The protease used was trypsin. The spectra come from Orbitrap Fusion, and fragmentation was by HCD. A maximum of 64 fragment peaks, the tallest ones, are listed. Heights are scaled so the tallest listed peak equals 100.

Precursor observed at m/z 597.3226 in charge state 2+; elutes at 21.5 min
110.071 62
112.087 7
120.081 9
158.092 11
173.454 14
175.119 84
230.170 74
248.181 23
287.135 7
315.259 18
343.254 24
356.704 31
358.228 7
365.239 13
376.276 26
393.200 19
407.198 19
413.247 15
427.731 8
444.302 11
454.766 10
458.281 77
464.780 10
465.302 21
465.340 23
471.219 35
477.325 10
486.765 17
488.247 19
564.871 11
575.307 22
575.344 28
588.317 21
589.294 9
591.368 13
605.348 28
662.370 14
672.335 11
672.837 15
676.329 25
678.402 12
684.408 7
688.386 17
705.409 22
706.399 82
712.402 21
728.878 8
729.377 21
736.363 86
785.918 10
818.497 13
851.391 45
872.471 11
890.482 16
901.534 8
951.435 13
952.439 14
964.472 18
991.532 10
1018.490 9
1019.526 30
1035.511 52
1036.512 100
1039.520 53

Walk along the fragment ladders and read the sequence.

Precursor record: m/z 597.3226 | charge 2+ | neutral mass 1192.631 Da.

y fragments, read from the C-terminus, starting with one water and one proton (19.018):
y1 175.119: +156.101 = R
y(n) 488.247: +313.128 = residues left unassigned
y(n) 589.294: +101.047 = T
y(n) 736.363: +147.069 = F
y(n) 851.391: +115.028 = D
Going from the last y ion to the whole peptide (MH+): 342.25 = L/I with the terminal +229.16

b ladder (N-terminus first), start = proton (1.007):
b1 343.254: +342.247 = L/I with the terminal +229.16
b2 458.281: +115.027 = D
b3 605.348: +147.067 = F
b4 706.399: +101.051 = T
b6 890.482: +184.083 = possibly P + S (order not shown)
b7 1019.526: +129.044 = E
Final b -> MH+ less water: 156.10 = R

Reading, N- to C-terminus: [TMT6plex]-LDFT[gap 184.083]ER (unresolved stretches are given as masses). Each L may be isoleucine.

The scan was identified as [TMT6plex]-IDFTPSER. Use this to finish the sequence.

PS accounts for the 184.083 gap (calc. 184.085).
The whole peptide comes to 1192.629 Da, against 1192.631 measured.

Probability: 99%
Annotation:
immonium R-17	112.087
immonium F	120.081
y1-17	158.092
y1	175.119
tag ion	230.170
y2-17	287.135
a1	315.259
b1	343.254
b2	458.281
y4-17	471.219
y4	488.247
precursor-18^2+	588.317
y5	589.294
b3	605.348
a4	678.402
b4-18	688.386
b4	706.399
y6	736.363
y7	851.391
b6-18	872.471
b6	890.482
a7	991.532
b7	1019.526